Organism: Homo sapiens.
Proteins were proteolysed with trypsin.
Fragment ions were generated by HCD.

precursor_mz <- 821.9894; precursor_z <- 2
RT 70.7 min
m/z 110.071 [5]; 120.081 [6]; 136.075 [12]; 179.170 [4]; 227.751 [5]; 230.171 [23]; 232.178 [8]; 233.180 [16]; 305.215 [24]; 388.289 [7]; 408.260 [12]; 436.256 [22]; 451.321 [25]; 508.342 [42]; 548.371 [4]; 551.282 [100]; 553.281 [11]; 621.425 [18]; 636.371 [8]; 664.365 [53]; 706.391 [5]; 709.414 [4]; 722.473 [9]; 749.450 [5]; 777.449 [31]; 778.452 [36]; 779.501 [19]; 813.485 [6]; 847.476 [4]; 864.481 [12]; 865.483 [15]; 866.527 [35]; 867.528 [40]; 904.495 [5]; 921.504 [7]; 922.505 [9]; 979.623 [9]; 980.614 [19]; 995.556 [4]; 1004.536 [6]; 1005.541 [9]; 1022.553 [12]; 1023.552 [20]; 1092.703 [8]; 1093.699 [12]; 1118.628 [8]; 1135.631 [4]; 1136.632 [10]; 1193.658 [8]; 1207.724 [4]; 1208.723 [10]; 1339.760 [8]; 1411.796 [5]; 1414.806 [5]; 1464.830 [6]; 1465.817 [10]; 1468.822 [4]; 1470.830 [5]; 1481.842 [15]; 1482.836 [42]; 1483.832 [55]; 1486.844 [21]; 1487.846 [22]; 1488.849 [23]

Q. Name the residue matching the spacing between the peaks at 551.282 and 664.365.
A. The distance between the peaks is 113.083, which fits the residue mass of leucine or isoleucine (L/I), 113.084.

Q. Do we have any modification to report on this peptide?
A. Yes - a TMTpro tag on the N-terminus and a TMTpro tag on K10.

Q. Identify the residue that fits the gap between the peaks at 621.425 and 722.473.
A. Difference 101.048, in line with threonine (T) (residue mass 101.048).

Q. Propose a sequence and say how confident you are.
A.
#1 [+304.2071]-MDIISGTLGK[+304.2071]	99%

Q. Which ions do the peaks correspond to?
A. whole tag (305.22); a(1) (408.26); b(1) (436.26); y(1) (451.32); y(2) (508.34); b(2) (551.28); y(3) (621.43); a(3) (636.37); b(3) (664.37); y(4) (722.47); b(4) (777.45); y(5) (779.50); b(5) (864.48); y(6) (866.53); b(6) (921.50); b(7)-H2O (1004.54); b(7) (1022.55); y(8) (1092.70); b(8) (1135.63); y(9) (1207.72)

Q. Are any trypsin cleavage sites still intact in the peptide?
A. None were missed.

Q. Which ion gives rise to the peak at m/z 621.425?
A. m/z 621.425: y(3), the last 3 residues (LGK), charge 1+.